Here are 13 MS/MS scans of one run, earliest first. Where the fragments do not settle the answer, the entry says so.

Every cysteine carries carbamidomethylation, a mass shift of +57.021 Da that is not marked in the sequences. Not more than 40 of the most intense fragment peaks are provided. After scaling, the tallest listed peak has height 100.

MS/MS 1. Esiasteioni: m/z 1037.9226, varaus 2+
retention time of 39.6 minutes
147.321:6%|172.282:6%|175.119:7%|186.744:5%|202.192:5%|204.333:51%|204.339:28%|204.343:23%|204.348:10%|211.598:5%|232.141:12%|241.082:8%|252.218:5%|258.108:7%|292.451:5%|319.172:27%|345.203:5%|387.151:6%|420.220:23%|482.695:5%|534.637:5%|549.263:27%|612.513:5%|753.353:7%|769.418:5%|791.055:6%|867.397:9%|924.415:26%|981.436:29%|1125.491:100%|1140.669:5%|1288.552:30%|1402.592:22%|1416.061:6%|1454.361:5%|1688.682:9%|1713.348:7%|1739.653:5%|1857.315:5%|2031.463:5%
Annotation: y1 +R 175.119; y2 +G 232.141; y3 +S 319.172; y4 +T 420.220; y5 +E 549.263; y7 +GF 753.353; y9 +GG 867.397; y10 +G 924.415; y11 +G 981.436; y13 +SG 1125.491; y14 +Y 1288.552; y15 +N 1402.592; y18 +GDN 1688.682; b3 +GAE 258.108; b4 +E 387.151; b19-NH3 1739.653
Match: GAEEGDNNYSGGGGGGFETSGR - 99%
Theoretical neutral mass: 2073.8260 Da; Precursor neutral mass: 2073.831 Da

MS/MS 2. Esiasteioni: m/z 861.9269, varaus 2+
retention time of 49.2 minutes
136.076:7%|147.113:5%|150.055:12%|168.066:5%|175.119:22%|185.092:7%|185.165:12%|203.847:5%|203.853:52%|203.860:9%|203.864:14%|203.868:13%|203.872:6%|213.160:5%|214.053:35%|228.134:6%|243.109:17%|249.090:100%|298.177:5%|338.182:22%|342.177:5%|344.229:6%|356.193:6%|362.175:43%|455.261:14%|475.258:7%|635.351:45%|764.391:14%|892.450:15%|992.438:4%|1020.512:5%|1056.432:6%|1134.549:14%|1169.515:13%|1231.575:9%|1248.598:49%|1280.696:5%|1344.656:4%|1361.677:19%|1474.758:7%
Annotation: y1 +R 175.119; y2 +Y 338.182; y5 +PTV 635.351; y6 +E 764.391; y7 +Q 892.450; y8 +Q 1020.512; y9 +N 1134.549; y10 +N 1248.598; y11 +I 1361.677; y12 +I 1474.758; b2 +TM[Oxidation] 249.090; b3 +I 362.175; b4 +I 475.258; y10-NH3 1231.575; y11-NH3 1344.656; b2-CH4SO 185.092; b3-CH4SO 298.177; internal IN 228.134; internal NQ 243.109; internal INN 342.177; internal IINN 455.261; imm(Y) 136.076
Match: TM[Oxidation]IINNQQEPTVYR - 99%
Theoretical neutral mass: 1721.8407 Da; Precursor neutral mass: 1721.839 Da

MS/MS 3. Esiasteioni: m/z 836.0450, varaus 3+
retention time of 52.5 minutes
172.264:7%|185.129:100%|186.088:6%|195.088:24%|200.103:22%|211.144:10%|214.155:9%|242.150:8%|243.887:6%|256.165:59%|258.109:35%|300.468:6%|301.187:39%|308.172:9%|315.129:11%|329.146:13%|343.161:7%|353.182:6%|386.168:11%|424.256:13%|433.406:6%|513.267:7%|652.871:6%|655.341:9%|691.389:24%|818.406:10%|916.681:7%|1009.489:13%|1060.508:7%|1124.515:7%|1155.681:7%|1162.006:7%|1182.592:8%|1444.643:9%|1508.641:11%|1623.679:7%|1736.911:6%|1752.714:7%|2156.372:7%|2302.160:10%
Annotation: y3 +PGK 301.187; y6 +FSR 691.389; y9 +GNM[Oxidation] 1009.489; y10 +D 1124.515; y14 1508.641; y15 +D 1623.679; y16 +E 1752.714; b2 +AI 185.129; b3 +A 256.165; b6 +ADA 513.267; y14-CH4SO 1444.643; internal AQ 200.103; internal QI-CO 214.155; internal QI 242.150; internal AAD 258.109; internal DAQ 315.129; internal AADA 329.146; internal ADAQ 386.168
Match: AIAADAQIEDGPDDDGNM[Oxidation]FSRPGK - 90%
Theoretical neutral mass: 2505.1078 Da; Precursor neutral mass: 2505.113 Da

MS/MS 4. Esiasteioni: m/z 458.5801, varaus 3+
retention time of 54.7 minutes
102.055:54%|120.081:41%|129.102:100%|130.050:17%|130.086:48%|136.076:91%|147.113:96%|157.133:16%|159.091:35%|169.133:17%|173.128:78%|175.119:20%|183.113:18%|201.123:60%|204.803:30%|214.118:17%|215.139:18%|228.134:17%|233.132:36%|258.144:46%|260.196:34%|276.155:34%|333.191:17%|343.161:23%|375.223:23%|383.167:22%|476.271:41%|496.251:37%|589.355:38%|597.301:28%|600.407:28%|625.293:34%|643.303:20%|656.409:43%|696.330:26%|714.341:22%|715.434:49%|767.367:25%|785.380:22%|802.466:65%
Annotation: y1 +K 147.113; y2 +E 276.155; y3 +V 375.223; y4 +T 476.271; y5 +L 589.355; b5 643.303; b6 +A 714.341; b7 +A 785.380; y1-H2O 129.102; y1-NH3 130.086; y2-H2O 258.144; b3-H2O 383.167; b4-H2O 496.251; b5-H2O 625.293; b6-H2O 696.330; b7-H2O 767.367; a1 102.055
Match: EDRLEAALTVEK - 99%
Theoretical neutral mass: 1372.7198 Da; Precursor neutral mass: 1372.718 Da

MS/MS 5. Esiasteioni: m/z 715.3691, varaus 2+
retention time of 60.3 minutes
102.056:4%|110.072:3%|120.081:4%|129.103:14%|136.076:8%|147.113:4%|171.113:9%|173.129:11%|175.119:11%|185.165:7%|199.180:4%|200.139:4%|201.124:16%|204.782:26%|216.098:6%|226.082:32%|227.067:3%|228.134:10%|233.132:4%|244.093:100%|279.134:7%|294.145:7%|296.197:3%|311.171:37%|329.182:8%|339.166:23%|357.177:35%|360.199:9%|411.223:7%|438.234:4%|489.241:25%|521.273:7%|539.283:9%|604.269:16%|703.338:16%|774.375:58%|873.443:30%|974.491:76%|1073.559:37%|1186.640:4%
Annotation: y1 +R 175.119; y3 +NA 360.199; y4 +E 489.241; y5 +D 604.269; y6 +V 703.338; y7 +A 774.375; y8 +V 873.443; y9 +T 974.491; y10 +V 1073.559; y11 +I 1186.640; b2 +EN 244.093; b3 +I 357.177; b2-H2O 226.082; b2-NH3 227.067; b3-H2O 339.166; b4-H2O 438.234; b5-H2O 539.283; a1 102.056; a2 216.098; a3 329.182; internal VA 171.113; internal VT-CO 173.129; internal NI-CO 200.139; internal VT 201.124; internal NI 228.134
Match: ENIVTVAVDENAR - 99%
Theoretical neutral mass: 1428.7209 Da; Precursor neutral mass: 1428.724 Da

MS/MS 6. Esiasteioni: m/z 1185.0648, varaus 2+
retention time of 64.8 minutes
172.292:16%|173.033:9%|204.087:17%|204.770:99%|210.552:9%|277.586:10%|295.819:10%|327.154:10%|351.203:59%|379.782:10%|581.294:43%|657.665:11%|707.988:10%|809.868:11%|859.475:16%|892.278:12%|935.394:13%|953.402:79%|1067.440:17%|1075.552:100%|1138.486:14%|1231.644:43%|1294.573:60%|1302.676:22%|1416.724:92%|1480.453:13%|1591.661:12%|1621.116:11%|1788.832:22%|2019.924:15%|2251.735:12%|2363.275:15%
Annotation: y3 +GFK 351.203; y5 +TE 581.294; y8 +PCD 953.402; y9 +N 1067.440; y10 +A 1138.486; y12 +GV 1294.573; b7 859.475; b9 +TD 1075.552; b11 +GV 1231.644; b12 +A 1302.676; b13 +N 1416.724; b16 +PCD 1788.832; y8-H2O 935.394
Match: RILQNSFTDGVANPCDTEGFK - 90%
Theoretical neutral mass: 2368.1118 Da; Precursor neutral mass: 2368.115 Da

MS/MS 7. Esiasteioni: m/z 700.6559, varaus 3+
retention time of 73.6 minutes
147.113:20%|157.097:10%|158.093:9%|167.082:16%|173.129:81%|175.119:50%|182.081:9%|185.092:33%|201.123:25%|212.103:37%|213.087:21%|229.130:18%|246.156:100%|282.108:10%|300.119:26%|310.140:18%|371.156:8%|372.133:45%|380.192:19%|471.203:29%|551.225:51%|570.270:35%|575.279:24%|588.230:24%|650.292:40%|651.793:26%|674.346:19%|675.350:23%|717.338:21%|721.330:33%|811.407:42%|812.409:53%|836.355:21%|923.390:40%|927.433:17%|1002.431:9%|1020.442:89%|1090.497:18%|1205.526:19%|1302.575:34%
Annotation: y1 +R 175.119; y4 +SCE 551.225; y5 +V 650.292; y6 +A 721.330; y7 +D 836.355; y8 +S 923.390; y9 +P 1020.442; b2 +SI 201.123; y1-NH3 158.093; y9-H2O 1002.431; a2 173.129; internal PSD-H2O 282.108; internal PSD 300.119; internal PSDA 371.156; internal PNC 372.133; internal PNCV 471.203; internal PNCVV 570.270; internal PNCVVF 717.338
Match: SIPNCVVFYPSDAVSCER - 90%
Theoretical neutral mass: 2098.9452 Da; Precursor neutral mass: 2098.946 Da

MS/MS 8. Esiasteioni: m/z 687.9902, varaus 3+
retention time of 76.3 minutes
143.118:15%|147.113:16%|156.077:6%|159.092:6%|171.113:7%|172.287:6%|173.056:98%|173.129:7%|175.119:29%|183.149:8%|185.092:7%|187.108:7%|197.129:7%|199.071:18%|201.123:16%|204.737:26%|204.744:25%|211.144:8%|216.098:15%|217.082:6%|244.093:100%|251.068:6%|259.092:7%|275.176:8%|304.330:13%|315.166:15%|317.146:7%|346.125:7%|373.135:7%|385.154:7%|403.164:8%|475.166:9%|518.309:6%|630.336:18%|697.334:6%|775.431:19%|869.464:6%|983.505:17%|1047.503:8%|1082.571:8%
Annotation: y1 +R 175.119; y5 697.334; y8 +NHV 1047.503; b2 +DG 173.056; b3 +A 244.093; y4-CH4SO 518.309; y7-CH4SO 869.464; y8-CH4SO 983.505; y9-CH4SO 1082.571; a3 216.098; internal AV-CO 143.118; internal AV 171.113; internal VS 187.108; internal SE-H2O 199.071; internal SE 217.082; internal EE 259.092; internal GAVS 315.166; internal SEE 346.125; internal SEEE 475.166
Match: DGAVSEEEVVNHVDIFM[Oxidation]R - 90%
Theoretical neutral mass: 2060.9473 Da; Precursor neutral mass: 2060.949 Da

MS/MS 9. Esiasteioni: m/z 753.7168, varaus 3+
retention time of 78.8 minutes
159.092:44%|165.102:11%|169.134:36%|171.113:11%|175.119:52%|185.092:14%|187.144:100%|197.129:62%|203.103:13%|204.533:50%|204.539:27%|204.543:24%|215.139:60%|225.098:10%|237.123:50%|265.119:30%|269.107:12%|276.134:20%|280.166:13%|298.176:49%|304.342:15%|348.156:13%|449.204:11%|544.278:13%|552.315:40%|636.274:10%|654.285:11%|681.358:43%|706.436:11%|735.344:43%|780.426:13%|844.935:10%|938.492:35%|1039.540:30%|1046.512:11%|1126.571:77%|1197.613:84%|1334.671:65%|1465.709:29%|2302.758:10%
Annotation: y1 +R 175.119; y4 +TYI 552.315; y6 +VE 780.426; y8 +GT 938.492; y9 +T 1039.540; y10 +S 1126.571; y11 +A 1197.613; y12 +H 1334.671; y13 +M 1465.709; b2 +LT 215.139; b2-H2O 197.129; b3-H2O 298.176; a2 187.144; internal TT-H2O 185.092; internal TT 203.103; internal TY-CO 237.123; internal TY 265.119; internal MH 269.107
Match: LTTYTTLMHASTGTVETYIR - 99%
Theoretical neutral mass: 2258.1253 Da; Precursor neutral mass: 2258.129 Da

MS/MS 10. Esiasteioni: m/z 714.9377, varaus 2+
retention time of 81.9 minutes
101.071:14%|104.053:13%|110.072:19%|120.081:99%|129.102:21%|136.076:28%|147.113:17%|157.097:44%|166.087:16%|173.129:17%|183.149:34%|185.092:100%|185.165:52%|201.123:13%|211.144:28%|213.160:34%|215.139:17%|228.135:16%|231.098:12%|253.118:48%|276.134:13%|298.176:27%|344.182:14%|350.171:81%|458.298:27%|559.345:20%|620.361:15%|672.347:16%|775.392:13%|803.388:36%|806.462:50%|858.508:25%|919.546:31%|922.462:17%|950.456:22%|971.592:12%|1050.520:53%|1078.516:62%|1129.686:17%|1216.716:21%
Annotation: y1 +K 147.113; y6 620.361; y8 +SV 806.462; y9 +I 919.546; y11 +PL 1129.686; y12 +S 1216.716; b2 +LV 213.160; y1-H2O 129.102; a2 185.165
Match: LVSPLISVSLATTK - 90%
Theoretical neutral mass: 1427.8599 Da; Precursor neutral mass: 1427.861 Da

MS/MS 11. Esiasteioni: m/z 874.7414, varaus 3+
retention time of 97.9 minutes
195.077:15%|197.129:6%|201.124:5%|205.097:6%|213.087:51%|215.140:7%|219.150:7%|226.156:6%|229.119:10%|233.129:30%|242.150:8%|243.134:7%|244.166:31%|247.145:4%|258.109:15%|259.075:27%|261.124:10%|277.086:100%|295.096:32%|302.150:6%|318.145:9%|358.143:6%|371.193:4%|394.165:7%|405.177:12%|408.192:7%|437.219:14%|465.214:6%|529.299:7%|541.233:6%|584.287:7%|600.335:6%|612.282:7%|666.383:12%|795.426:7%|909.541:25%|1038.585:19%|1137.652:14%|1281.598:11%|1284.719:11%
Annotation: y2 +EM[Oxidation] 295.096; y3 +V 394.165; y4 +F 541.233; b11 1281.598; y2-H2O 277.086; internal LQE 371.193; internal QEF 405.177
Match: IKVEHCNAEAELESTLQEFVEM[Oxidation] - 60%
Precursor neutral mass: 2621.202 Da

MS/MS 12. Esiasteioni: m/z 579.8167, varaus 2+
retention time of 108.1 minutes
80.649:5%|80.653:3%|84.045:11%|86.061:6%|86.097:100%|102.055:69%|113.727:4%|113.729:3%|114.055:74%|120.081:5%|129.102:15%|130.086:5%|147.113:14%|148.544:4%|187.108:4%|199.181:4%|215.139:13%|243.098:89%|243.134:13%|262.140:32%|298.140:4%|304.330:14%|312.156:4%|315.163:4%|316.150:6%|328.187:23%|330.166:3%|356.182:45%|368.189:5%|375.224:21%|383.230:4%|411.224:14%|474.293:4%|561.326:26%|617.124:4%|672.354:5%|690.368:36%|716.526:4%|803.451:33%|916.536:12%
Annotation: y1 +K 147.113; y2 +D 262.140; y3 +I 375.224; y4 +V 474.293; y5 +S 561.326; y6 +E 690.368; y7 +L 803.451; y8 +L 916.536; b1 +[Acetyl]-A 114.055; b2 +E 243.098; b3 +L 356.182; y1-H2O 129.102; y1-NH3 130.086; y6-H2O 672.354; a1 86.061; a3 328.187; internal SV 187.108; internal EL-CO 215.139; internal EL 243.134; internal ESV-H2O 298.140; internal LES-H2O 312.156; internal ESV 316.150; internal LES 330.166; imm(E-H2O) 84.045; imm(L/I) 86.097; imm(E) 102.055
Match: [Acetyl]-AELLESVIDK - 99%
Theoretical neutral mass: 1157.6180 Da; Precursor neutral mass: 1157.619 Da

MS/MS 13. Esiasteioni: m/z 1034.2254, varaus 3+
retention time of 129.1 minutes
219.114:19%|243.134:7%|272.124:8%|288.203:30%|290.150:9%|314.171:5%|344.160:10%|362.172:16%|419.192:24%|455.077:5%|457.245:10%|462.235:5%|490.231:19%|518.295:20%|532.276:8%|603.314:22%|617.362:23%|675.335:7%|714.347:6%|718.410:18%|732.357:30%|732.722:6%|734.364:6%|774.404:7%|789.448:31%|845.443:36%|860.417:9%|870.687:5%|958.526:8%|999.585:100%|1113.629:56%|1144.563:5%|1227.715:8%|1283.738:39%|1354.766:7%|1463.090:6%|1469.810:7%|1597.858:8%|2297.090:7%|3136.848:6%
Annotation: y2 +LR 288.203; y4 +TE 518.295; y5 +V 617.362; y6 +T 718.410; y7 +A 789.448; y9 +PI 999.585; y10 +N 1113.629; y12 +GL 1283.738; y13 +A 1354.766; y15 +EN 1597.858; b2 +AF 219.114; b3 +A 290.150; b4 +E 419.192; b5 +A 490.231; b6 +L 603.314; b7 +E 732.357; b8 +I 845.443; b9 +I 958.526; b7-H2O 714.347; a5 462.235; internal LE 243.134; internal AEA 272.124; internal EAL 314.171; internal PYT-H2O 344.160; internal PYT 362.172; internal PYTLAE 675.335
Match: AFAEALEIIPYTLAENAGLNPIATVTELR - 99%
Theoretical neutral mass: 3099.6492 Da; Precursor neutral mass: 3099.654 Da

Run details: The digesting enzyme was trypsin. The data come from Q Exactive.